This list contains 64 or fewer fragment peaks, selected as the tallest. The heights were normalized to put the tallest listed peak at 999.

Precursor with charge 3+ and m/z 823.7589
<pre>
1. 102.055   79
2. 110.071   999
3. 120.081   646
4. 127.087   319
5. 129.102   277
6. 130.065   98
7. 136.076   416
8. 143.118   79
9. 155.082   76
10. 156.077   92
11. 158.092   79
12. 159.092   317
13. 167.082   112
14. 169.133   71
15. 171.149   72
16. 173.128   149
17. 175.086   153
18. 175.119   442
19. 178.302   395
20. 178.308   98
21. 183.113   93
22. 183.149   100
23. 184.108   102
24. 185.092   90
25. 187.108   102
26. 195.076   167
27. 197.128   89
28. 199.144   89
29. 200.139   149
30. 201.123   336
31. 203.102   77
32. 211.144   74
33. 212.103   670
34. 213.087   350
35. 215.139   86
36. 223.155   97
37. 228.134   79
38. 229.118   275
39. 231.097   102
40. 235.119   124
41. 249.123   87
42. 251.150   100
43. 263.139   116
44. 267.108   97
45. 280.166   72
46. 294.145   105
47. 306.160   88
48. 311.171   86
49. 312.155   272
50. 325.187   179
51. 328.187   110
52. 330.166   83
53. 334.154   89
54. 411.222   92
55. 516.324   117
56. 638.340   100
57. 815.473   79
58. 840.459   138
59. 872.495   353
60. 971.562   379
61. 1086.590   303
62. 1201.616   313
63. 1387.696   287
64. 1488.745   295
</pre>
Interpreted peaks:
175.119,y1
516.324,y4
815.473,y7
872.495,y8
971.562,y9
1086.590,y10
1201.616,y11
1387.696,y12
1488.745,y13
231.097,b2
330.166,b3
158.092,y1-17
213.087,b2-18
312.155,b3-18
411.222,b4-18
102.055,a1
203.102,a2
228.134,int. GGL
311.171,int. VPN
325.187,int. PNI
328.187,int. VVE
159.092,immonium W
Peptide candidates:
1) ETVVEVPNITWDDVGGLENVKR (high, 99%)
Molecular formula: C108H173N29O37
Monoisotopic mass: 2468.2547 Da
Precursor error: +0.1 ppm
Explained intensity: 37%
From protein: vesicle-fusing ATPase (O3P69_012984, A0AAW0TRK6)
Organism: Scylla paramamosain
Residues whose order the peaks leave open: E1-T2, V4-I9, G16-E18, N19-K21

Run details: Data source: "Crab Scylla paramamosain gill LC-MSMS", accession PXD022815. Biological source: Scylla paramamosain. Protein cleavage by trypsin. Instrument: Orbitrap Fusion Lumos, HCD.